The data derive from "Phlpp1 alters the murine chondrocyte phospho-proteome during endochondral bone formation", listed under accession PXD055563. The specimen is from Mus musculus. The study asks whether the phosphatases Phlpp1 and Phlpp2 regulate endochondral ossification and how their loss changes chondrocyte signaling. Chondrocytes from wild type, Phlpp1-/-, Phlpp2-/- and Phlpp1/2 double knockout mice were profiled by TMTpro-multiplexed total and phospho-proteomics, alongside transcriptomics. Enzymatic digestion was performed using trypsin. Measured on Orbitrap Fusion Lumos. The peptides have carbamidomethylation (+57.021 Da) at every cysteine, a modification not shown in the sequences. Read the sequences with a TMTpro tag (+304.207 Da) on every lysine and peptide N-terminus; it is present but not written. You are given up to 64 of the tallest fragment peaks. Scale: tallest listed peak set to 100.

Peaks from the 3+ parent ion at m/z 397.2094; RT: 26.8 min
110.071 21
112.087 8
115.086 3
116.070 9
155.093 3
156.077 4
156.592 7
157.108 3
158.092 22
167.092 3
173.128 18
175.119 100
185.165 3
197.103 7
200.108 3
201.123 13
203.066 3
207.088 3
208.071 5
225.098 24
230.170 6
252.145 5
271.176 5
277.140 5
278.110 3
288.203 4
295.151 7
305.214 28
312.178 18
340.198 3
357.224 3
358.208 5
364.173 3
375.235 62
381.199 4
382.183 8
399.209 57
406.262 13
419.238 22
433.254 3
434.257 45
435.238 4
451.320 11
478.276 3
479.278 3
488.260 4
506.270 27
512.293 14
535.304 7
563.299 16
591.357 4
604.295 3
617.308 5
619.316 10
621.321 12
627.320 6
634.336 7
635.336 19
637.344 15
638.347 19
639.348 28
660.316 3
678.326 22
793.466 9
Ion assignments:
mz,ion
175.119,y1 +R
312.178,y2 +H
156.592,y2^2
399.209,y3 +S
200.108,y3^2
512.293,y4 +L
627.320,y5 +D
434.257,b1 +E
563.299,b2 +E
678.326,b3 +D
157.108,y1-H2O
158.092,y1-NH3
295.151,y2-NH3
381.199,y3-H2O
382.183,y3-NH3
660.316,b3-H2O
406.262,a1
535.304,a2
173.128,LS-CO internal
197.103,SH-CO internal
201.123,LS internal
207.088,SH-H2O internal
225.098,SH internal
110.071,immonium H
112.087,immonium R-NH3
305.214,cleaved tag
Leading candidate: EEDLSHR, very high
Modified residues: only the fixed ones; Formula: C43[13C]7H81N13[15N]2O18; Calculated monoisotopic mass: 1188.6060 Da; Matched intensity: 58%; Bonds covered: 6 of 6; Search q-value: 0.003; Protein match: Putative divalent cation/proton antiporter TMEM165 (Tmem165, P52875); Protein positions: 36-42; Species: Mus musculus; Measured neutral mass: 1188.606 Da; Specificity: one end was not made by the enzyme; Order taken from the database: none